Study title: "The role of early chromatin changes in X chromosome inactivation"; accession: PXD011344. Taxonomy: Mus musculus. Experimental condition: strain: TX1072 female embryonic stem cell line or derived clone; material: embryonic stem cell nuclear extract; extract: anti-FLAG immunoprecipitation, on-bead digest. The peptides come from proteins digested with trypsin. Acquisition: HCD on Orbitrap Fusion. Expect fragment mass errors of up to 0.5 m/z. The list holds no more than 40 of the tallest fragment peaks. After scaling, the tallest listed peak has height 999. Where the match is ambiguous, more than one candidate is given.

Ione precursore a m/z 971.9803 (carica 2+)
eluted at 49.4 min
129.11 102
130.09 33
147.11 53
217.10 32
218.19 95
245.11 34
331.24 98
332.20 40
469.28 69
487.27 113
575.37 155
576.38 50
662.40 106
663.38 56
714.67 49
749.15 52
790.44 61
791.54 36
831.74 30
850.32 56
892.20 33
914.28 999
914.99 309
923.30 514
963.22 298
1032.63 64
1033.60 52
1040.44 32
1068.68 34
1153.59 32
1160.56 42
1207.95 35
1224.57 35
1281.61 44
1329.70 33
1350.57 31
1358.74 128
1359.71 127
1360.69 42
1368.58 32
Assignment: KTTSS[+79.9663]PTQELQSPFLAK
Confidence: 0.70
Next best: KTTS[+79.9663]SPTQELQSPFLAK 0.15; KT[+79.9663]TSSPTQELQSPFLAK 0.05; KTT[+79.9663]SSPTQELQSPFLAK 0.05
Peaks accounted for for the leading candidate:
- y1, 147.11
- y2, 218.19
- y5, 575.37
- y6, 662.40
- y7, 790.44
- y9, 1032.63
- y10, 1160.56
- y12, 1358.74
- b9, 1040.44
- b10, 1153.59
- b11, 1281.61
- b12, 1368.58
- y1-18, 129.11
- b5-98, 487.27
- b12-18, 1350.57
- b3 or y3, 331.24
- precursor-98^2, 923.30
- precursor-18^2, 963.22
- y5 13C, 576.38
- y6 13C, 663.38
- y7 13C, 791.54
- y9 13C, 1033.60
- y12 13C, 1359.71